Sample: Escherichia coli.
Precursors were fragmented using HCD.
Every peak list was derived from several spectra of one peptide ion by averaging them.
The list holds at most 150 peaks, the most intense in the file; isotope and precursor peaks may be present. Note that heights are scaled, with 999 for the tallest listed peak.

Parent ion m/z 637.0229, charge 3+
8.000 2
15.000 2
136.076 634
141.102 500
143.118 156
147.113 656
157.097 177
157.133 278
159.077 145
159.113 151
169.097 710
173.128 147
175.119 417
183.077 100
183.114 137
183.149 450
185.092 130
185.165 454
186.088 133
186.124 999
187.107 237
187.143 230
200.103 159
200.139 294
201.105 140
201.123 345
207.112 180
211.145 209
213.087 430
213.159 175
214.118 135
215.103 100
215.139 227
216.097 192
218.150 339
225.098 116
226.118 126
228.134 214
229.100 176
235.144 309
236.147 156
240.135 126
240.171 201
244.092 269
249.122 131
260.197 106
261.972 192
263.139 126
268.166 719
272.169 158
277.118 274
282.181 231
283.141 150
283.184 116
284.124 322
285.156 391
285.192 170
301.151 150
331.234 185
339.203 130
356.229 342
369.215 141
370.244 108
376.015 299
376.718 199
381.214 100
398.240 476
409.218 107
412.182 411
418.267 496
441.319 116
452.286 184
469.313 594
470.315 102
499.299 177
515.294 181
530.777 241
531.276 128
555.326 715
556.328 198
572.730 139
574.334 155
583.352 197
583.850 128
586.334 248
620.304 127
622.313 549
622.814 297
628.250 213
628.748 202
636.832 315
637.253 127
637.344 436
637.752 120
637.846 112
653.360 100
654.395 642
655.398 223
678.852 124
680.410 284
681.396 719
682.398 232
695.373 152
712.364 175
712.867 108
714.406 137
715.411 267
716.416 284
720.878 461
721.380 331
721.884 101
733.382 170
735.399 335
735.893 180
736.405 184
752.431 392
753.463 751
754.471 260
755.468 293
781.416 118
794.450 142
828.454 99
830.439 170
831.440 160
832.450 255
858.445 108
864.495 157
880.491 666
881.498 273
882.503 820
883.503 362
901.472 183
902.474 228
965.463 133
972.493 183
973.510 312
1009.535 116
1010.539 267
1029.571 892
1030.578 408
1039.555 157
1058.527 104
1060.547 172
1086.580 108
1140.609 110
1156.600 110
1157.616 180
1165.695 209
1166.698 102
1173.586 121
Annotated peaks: 147.113 y(1), 218.150 y(2), 331.234 y(3), 418.267 y(4), 555.326 y(5), 654.395 y(6), 753.463 y(7), 882.503 y(8), 1029.571 y(9), 515.294 y(9)++, 720.878 y(13)++, 157.097 b(1), 285.192 b(2), 356.229 b(3), 469.313 b(4), 681.396 b(6), 752.431 b(7), 376.718 b(7)++, 880.491 b(8), 1156.600 b(10), 200.139 y(2)-H2O, 201.123 y(2)-NH3, 864.495 y(8)-H2O, 1140.609 y(10)-NH3, 712.364 y(13)-NH3++, 268.166 b(2)-NH3, 339.203 b(3)-NH3, 452.286 b(4)-NH3, 735.399 b(7)-NH3, 1010.539 b(9)-NH3, 441.319 a(4), 282.181 int(ALP), 284.124 int(PDA), 409.218 int(HSLA), 412.182 int(PDAQ), 470.315 b(4) isotope, 556.328 y(5) isotope, 655.398 y(6) isotope, 682.398 b(6) isotope, 712.867 y(13)-NH3++ isotope, 721.380 y(13)++ isotope, 721.884 y(13)++ 2nd isotope, 736.405 b(7)-NH3 isotope, 754.471 y(7) isotope, 881.498 b(8) isotope, 883.503 y(8) isotope, 1030.578 y(9) isotope
Top candidate: [Carbamidomethyl]-VKALPDAQFEVVHSLAK
Chance of being right: 70%
Not ruled out: VK[Carbamidomethyl]ALPDAQFEVVHSLAK (confidence 30%)
The site of the modification is ambiguous.
Protein's organism: Escherichia coli